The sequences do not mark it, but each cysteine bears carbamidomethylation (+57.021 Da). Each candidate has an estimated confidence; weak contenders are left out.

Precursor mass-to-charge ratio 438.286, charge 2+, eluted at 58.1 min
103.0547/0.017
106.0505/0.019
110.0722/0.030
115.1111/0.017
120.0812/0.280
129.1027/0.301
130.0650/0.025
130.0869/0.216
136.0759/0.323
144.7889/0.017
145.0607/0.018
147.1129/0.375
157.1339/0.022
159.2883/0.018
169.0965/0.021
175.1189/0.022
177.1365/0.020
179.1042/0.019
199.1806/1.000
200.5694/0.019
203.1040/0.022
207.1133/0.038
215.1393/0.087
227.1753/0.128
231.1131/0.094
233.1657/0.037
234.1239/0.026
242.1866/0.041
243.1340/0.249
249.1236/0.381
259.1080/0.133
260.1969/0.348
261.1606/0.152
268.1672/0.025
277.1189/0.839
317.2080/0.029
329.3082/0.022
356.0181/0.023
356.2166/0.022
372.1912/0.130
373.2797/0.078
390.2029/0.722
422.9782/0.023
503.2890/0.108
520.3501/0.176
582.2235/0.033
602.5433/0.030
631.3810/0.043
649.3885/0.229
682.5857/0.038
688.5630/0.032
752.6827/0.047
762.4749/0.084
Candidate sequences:
- LIEFLIK (confidence 99%)
Molecular formula: C44H74N8O10 | Backbone bonds with an ion: 6 of 6 | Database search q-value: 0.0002 | Protein: DUF5680 domain-containing protein (HMPREF9195_01214, A0AA87NS68) | Residues: 5-11 | Precursor neutral mass: 874.557 Da
Interpreted peaks: F immonium (120.0812); y1-H2O (129.1027); y1-NH3 (130.0869); y1 (147.1129); a2 (199.1806); int(IE-CO) (215.1393); b2 (227.1753); int(FL-CO) (233.1657); y2-H2O (242.1866); int(IE) (243.1340); int(EF-CO) (249.1236); int(EF-H2O) (259.1080); y2 (260.1969); int(FL) (261.1606); int(EF) (277.1189); b3 (356.2166); int(IEF-H2O) (372.1912); y3 (373.2797); int(IEF) (390.2029); b4 (503.2890); y4 (520.3501); y5-H2O (631.3810); y5 (649.3885); y6 (762.4749)

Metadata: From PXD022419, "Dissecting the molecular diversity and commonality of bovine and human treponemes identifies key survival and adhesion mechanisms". Recorded for this sample: material: cell pellet. Enzyme used for proteolysis: trypsin. What were the spectra measured on? Q Exactive.